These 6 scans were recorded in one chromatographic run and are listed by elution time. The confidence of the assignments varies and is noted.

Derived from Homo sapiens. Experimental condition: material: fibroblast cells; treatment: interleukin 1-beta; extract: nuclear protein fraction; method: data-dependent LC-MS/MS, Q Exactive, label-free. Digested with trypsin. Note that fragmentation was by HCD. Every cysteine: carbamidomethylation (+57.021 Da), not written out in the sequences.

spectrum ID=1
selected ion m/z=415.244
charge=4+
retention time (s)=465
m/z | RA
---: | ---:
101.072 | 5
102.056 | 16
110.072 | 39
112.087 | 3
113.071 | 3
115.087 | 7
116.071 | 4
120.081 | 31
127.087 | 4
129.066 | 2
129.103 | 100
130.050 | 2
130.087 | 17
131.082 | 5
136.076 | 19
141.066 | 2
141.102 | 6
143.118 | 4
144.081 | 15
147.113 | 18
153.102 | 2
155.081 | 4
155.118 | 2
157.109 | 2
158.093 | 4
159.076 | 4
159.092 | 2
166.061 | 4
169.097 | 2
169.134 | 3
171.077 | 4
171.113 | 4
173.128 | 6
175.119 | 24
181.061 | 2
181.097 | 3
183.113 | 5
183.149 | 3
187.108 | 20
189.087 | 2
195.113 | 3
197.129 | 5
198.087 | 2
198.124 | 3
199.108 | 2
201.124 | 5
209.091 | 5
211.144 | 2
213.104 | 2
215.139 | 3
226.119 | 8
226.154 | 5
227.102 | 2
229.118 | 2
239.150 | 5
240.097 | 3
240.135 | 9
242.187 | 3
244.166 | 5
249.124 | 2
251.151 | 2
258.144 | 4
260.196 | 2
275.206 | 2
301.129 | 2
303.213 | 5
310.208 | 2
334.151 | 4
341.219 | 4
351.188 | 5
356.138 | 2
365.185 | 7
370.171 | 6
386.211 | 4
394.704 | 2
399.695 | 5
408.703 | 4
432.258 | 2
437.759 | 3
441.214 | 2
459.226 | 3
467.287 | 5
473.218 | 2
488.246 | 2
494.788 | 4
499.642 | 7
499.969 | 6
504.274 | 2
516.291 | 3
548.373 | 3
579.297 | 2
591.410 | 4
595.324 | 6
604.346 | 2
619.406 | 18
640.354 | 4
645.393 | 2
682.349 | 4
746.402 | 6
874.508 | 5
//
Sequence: IN[+0.9840]KLNSIKDVEQKK
Chance of being right: 0.50
Other candidates: INKLN[+0.9840]SIKDVEQKK [0.40]
The fragments leave the site open.
From protein: ATP-binding cassette sub-family E member 1 (ABCE1, P61221); Taxon: Homo sapiens; Precursor neutral mass: 1656.947 Da
Marked peaks (first sequence): y1 at 147.113 | y2 at 275.206 | y6 at 746.402 | y7 at 874.508 | y7^2 at 437.759 | b2 at 229.118 | y1-H2O at 129.103 | y1-NH3 at 130.087 | y4-NH3^2 at 258.144 | a2 at 201.124 | imm(Q) at 101.072 | imm(E) at 102.056

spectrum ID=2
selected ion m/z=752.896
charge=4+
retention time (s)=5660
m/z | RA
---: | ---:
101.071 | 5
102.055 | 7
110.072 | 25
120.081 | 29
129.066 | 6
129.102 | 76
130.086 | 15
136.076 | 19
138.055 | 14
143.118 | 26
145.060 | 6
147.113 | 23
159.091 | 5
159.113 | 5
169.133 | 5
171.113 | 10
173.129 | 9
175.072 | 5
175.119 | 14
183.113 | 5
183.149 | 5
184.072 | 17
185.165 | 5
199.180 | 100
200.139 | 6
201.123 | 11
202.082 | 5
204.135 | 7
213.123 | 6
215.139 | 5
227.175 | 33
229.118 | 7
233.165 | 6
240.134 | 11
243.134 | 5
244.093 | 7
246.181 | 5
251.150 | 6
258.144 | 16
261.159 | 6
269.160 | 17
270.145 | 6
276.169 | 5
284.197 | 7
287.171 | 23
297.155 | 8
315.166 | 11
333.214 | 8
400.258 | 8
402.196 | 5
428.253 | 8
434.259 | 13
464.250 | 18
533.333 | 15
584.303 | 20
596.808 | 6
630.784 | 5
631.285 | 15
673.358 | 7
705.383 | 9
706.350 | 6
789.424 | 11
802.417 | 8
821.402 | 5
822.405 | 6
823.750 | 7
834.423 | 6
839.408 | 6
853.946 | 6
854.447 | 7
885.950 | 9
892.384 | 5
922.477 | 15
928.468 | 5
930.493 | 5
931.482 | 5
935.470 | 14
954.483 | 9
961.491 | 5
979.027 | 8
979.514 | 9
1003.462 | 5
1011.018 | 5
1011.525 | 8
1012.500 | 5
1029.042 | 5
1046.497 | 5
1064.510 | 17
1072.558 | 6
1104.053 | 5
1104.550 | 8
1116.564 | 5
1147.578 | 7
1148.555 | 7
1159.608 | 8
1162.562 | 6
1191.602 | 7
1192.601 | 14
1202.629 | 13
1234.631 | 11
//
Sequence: ILGSGISSSSVLHGM[+15.9949]VFKKETEGDVTSVK
Chance of being right: 0.99
Other candidates: n/a
From protein: T-complex protein 1 subunit theta (CCT8, P50990); Taxon: Homo sapiens; Precursor neutral mass: 3007.555 Da; Stretches of unproven order: S4-G5, S10-V11, G14-K18, G23-D24
Marked peaks: y1 at 147.113 | y2 at 246.181 | y3 at 333.214 | y4 at 434.259 | y5 at 533.333 | y7 at 705.383 | y8 at 834.423 | y9 at 935.470 | y10 at 1064.510 | y11 at 1192.601 | y11^2 at 596.808 | y16^2 at 885.950 | y17^2 at 954.483 | y18^2 at 1011.018 | y20^2 at 1104.053 | y21^2 at 1147.578 | y23^2 at 1234.631 | b2 at 227.175 | b3 at 284.197 | b5 at 428.253 | b9 at 802.417 | y1-H2O at 129.102 | y1-NH3 at 130.086 | y10-H2O at 1046.497 | y16-CH4SO^2 at 853.946 | y17-CH4SO^2 at 922.477 | y18-CH4SO^2 at 979.027 | y23-CH4SO^2 at 1202.629 | b20-NH3^2 at 1029.042 | a2 at 199.180 | a5 at 400.258 | internal GSG-H2O at 184.072 | internal GSG at 202.082 | internal LGS-H2O at 240.134 | internal LGS at 258.144 | internal LGSG at 315.166 | imm(E) at 102.055 | imm(H) at 110.072 | imm(F) at 120.081 | y16-CH4SO^2 13C at 854.447 | y18^2 13C at 1011.525 | y20^2 13C at 1104.550

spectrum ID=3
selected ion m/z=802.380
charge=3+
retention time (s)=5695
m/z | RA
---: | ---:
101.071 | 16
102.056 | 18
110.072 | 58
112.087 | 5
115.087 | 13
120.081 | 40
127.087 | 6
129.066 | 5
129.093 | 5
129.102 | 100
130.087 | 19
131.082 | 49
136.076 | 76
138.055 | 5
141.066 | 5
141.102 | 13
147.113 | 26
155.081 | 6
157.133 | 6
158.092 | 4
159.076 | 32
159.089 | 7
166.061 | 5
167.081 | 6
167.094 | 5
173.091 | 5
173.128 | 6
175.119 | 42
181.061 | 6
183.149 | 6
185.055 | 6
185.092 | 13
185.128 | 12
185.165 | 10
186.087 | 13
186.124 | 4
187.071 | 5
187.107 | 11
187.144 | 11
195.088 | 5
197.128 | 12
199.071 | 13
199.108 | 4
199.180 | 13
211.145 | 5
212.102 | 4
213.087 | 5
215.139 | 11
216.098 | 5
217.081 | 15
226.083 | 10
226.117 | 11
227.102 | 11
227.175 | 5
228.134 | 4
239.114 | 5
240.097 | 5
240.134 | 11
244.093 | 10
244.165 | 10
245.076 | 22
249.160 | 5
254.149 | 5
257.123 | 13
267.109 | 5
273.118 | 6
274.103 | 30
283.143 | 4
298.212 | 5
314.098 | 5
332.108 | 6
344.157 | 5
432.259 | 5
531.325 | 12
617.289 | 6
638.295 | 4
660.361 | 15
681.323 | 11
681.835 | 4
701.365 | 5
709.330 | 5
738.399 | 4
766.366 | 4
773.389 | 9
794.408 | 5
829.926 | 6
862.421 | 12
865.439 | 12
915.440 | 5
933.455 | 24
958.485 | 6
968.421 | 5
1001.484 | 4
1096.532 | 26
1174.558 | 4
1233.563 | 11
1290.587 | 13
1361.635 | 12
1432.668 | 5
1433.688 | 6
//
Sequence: SADESGQ[+0.9840]ALLAAGHYASDEVREK
Chance of being right: 0.85
Other candidates: SADESGQALLAAGHYASDEVREK isolated at M+1 [0.10]
Deamidation and a 13C precursor both add about 1 Da.
From protein: Spectrin alpha chain, non-erythrocytic 1 (SPTAN1, Q13813); Taxon: Homo sapiens; Precursor neutral mass: 2404.118 Da; Stretches of unproven order: S1-A2, E4-S5, G6-Q7, S17-D18, R21-E22
Marked peaks (first sequence): y1 at 147.113 | y3 at 432.259 | y4 at 531.325 | y5 at 660.361 | y7 at 862.421 | y8 at 933.455 | y9 at 1096.532 | y10 at 1233.563 | y10^2 at 617.289 | y11 at 1290.587 | y12 at 1361.635 | y12^2 at 681.323 | y13 at 1432.668 | y14^2 at 773.389 | y15^2 at 829.926 | y16^2 at 865.439 | y18^2 at 958.485 | b2 at 159.076 | b3 at 274.103 | y1-H2O at 129.102 | y1-NH3 at 130.087 | y8-H2O at 915.440 | b2-H2O at 141.066 | a2 at 131.082 | internal AG-CO at 101.071 | internal AG at 129.066 | internal AL-CO at 157.133 | internal GH-CO at 167.094 | internal AL at 185.128 | internal AD at 187.071 | internal GH at 195.088 | internal ES-H2O at 199.071 | internal LL-CO at 199.180 | internal ES at 217.081 | internal LL at 227.175 | internal DE at 245.076 | internal ALL at 298.212 | internal DES-H2O at 314.098 | internal DES at 332.108 | imm(E) at 102.056 | imm(H) at 110.072 | imm(R-NH3) at 112.087 | imm(Y) at 136.076

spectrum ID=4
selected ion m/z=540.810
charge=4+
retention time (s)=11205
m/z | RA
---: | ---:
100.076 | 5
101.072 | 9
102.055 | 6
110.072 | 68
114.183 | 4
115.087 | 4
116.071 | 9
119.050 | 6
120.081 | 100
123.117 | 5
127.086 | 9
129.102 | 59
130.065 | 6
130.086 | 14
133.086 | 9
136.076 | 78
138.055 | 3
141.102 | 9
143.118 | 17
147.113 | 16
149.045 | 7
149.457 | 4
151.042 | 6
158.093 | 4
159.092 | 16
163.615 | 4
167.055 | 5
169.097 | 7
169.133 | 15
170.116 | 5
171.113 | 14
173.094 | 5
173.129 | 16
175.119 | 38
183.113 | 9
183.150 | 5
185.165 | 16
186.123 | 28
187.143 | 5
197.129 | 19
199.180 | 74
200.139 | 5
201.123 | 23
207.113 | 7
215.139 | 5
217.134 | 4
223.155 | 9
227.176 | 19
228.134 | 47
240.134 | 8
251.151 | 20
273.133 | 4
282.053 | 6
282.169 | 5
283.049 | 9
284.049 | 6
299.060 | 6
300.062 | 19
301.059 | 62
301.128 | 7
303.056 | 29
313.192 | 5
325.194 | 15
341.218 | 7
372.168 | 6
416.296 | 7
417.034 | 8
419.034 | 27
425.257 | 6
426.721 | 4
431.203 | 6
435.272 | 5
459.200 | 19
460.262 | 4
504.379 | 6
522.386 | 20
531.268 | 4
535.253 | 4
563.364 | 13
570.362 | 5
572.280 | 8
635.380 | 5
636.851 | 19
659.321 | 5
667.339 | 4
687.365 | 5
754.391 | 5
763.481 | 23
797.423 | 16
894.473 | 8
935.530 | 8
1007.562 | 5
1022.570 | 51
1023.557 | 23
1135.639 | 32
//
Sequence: ILGGLLSAYHLSGDSLFLRK
Chance of being right: 0.99
Other candidates: n/a
From protein: Endoplasmic reticulum mannosyl-oligosaccharide 1,2-alpha-mannosidase (MAN1B1, Q9UKM7); Taxon: Homo sapiens; Precursor neutral mass: 2159.211 Da; Stretches of unproven order: S7-Y9, G13-D14, S15-L16, L18-R19
Marked peaks: y1 at 147.113 | y3 at 416.296 | y4 at 563.364 | y6 at 763.481 | y8 at 935.530 | y9 at 1022.570 | y10 at 1135.639 | y11^2 at 636.851 | y14^2 at 797.423 | b2 at 227.176 | b4 at 341.218 | b19^2 at 1007.562 | y1-H2O at 129.102 | y1-NH3 at 130.086 | y3-NH3^2 at 200.139 | a2 at 199.180 | internal LGG at 228.134 | internal AYH at 372.168 | internal SAYH at 459.200 | imm(H) at 110.072 | imm(F) at 120.081 | imm(Y) at 136.076

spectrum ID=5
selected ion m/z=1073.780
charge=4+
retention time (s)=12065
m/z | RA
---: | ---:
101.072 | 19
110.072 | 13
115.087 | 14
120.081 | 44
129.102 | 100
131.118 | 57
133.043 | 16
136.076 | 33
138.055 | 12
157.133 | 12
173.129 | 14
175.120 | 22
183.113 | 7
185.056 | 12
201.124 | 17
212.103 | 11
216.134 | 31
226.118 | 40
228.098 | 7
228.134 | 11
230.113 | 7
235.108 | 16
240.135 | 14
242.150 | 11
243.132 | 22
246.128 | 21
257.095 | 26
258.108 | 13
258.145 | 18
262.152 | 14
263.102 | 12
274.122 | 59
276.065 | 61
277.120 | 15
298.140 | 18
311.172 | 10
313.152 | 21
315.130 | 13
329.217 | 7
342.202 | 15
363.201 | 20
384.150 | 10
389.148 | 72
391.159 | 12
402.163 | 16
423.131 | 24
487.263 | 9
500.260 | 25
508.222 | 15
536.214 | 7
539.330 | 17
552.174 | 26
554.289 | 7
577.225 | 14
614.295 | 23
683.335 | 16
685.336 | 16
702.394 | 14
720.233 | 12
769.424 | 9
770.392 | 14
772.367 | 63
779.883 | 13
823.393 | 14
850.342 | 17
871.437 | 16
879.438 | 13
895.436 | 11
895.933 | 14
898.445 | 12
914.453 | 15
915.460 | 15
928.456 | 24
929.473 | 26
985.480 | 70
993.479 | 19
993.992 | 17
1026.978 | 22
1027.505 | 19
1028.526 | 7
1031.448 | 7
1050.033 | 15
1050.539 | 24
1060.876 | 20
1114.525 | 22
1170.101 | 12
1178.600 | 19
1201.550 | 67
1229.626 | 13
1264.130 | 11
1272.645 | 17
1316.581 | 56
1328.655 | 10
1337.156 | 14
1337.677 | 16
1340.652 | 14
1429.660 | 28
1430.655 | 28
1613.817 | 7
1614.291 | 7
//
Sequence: ICDFENASKPQSIQESTGSIIEVLSKIDSEGGVSANHTSR isolated at M+1
Chance of being right: 0.90
Other candidates: n/a
From protein: Peroxisomal multifunctional enzyme type 2 (HSD17B4, P51659); Taxon: Homo sapiens; Precursor neutral mass: 4291.091 Da (M+1 peak); Stretches of unproven order: I1-C2, E5-A7, S8-K9, P10-Q14, S16-T17, G18-I20, E22-V23, L24-K26
Marked peaks: y1 at 175.120 | y2 at 262.152 | y3 at 363.201 | y4 at 500.260 | y5 at 614.295 | y6 at 685.336 | y7 at 772.367 | y8 at 871.437 | y9 at 928.456 | y10 at 985.480 | y11 at 1114.525 | y12 at 1201.550 | y13 at 1316.581 | y14 at 1429.660 | y17^2 at 879.438 | y19^2 at 993.479 | y20^2 at 1050.033 | y23^2 at 1178.600 | y25^2 at 1272.645 | y26^2 at 1337.156 | y31^2 at 1613.817 | b2 at 274.122 | b3 at 389.148 | b4 at 536.214 | b7 at 850.342 | y15-H2O^2 at 770.392 | y23-NH3^2 at 1170.101 | y25-NH3^2 at 1264.130 | y26-NH3^2 at 1328.655 | b19-H2O^2 at 1031.448 | a2 at 246.128 | a4 at 508.222 | internal SI-CO at 173.129 | internal SI-H2O at 183.113 | internal SI at 201.124 | internal SK at 216.134 | internal PQ at 226.118 | internal QE-CO at 230.113 | internal DF-CO at 235.108 | internal GSI-H2O at 240.135 | internal IQ at 242.150 | internal IE at 243.132 | internal QE at 258.108 | internal GSI at 258.145 | internal DF at 263.102 | internal CD at 276.065 | internal FE at 277.120 | internal PQS at 313.152 | internal ENA at 315.130 | internal LSK at 329.217 | internal IEV at 342.202 | internal FEN at 391.159 | internal ENAS at 402.163 | internal CDF at 423.131 | internal CDFE at 552.174 | internal PQSIQ at 554.289 | internal PQSIQE at 683.335 | imm(Q) at 101.072 | imm(H) at 110.072 | imm(F) at 120.081 | imm(C(cam)) at 133.043 | y20^2 13C at 1050.539 | y14 13C at 1430.655

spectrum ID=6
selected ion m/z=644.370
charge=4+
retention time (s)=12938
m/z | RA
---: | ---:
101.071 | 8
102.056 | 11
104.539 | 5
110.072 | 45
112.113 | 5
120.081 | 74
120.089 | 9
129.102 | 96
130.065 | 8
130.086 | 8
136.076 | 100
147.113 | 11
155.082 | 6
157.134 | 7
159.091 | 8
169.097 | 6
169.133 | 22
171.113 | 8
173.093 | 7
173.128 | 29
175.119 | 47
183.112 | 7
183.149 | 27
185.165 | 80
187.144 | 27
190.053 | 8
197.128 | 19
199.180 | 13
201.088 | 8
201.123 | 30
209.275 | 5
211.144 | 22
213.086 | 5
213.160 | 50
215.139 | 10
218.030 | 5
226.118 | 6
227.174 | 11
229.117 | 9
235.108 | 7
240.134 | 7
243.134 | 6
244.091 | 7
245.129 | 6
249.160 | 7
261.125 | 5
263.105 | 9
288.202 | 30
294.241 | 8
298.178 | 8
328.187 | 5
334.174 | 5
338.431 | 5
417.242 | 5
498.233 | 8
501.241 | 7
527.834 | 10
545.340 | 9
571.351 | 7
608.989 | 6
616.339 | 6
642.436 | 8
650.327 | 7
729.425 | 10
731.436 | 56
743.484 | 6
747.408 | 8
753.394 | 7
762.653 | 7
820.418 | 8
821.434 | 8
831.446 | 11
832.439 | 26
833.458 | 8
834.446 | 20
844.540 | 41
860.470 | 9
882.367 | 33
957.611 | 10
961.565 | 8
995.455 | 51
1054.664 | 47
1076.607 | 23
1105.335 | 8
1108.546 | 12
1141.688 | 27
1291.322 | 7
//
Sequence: VLIYDRFGQDIISPLLSVKELR
Chance of being right: 0.90
Other candidates: n/a
From protein: Sec1 family domain-containing protein 1 (SCFD1, Q8WVM8); Taxon: Homo sapiens; Precursor neutral mass: 2573.451 Da; Stretches of unproven order: V1-L2, I3-I12, S17-V18
Marked peaks: y1 at 175.119 | y2 at 288.202 | y3 at 417.242 | y4 at 545.340 | y6 at 731.436 | y8 at 957.611 | y9 at 1054.664 | y9^2 at 527.834 | y10 at 1141.688 | y10^2 at 571.351 | b2 at 213.160 | a2 at 185.165 | internal ISP at 298.178 | imm(Q) at 101.071 | imm(E) at 102.056 | imm(F) at 120.081 | imm(Y) at 136.076